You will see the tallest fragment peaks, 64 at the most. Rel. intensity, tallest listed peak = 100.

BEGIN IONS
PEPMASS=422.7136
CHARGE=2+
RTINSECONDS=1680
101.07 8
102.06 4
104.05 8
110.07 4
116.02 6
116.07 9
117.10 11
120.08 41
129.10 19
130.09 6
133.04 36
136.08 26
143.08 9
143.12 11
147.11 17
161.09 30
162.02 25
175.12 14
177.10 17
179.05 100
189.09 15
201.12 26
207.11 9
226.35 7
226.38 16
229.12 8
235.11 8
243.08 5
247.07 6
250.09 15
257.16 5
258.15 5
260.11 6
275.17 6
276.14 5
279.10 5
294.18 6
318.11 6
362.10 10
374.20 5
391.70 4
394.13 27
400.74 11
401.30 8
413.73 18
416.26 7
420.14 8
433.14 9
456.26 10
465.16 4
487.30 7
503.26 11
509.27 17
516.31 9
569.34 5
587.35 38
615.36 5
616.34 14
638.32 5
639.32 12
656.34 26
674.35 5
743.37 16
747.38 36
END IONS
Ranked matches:
1. TSFSFQK (prob. 0.99)
Molecular formula: C39H57N9O12
Theoretical neutral mass: 843.4127 Da
Share of listed intensity explained: 25%
Backbone bonds with an ion: 5 of 6
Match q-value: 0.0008
Source protein: Target of rapamycin complex 2 subunit MAPKAP1 (MAPKAP1, Q9BPZ7)
Protein positions: 509-515
Taxon: Homo sapiens
Precursor neutral mass: 843.413 Da
Order not fixed by the main ion series: S4-F5
Fragment annotation:
| m/z | ion |
|---|---|
| 101.07 | immonium Q |
| 120.08 | immonium F |
| 129.10 | y1-H2O+ |
| 130.09 | y1-NH3+ |
| 147.11 | y1+ |
| 161.09 | a2+ |
| 189.09 | b2+ |
| 257.16 | y2-H2O+ |
| 258.15 | y2-NH3+ |
| 275.17 | y2+ |
| 509.27 | y4+ |
| 639.32 | y5-NH3+ |
| 656.34 | y5+ |
| 743.37 | y6+ |

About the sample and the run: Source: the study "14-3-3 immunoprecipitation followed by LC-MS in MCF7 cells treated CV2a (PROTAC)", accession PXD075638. Sample organism: Homo sapiens. The peptides come from proteins digested with trypsin. The instrument was Orbitrap Exploris 480, and the fragmentation method was HCD.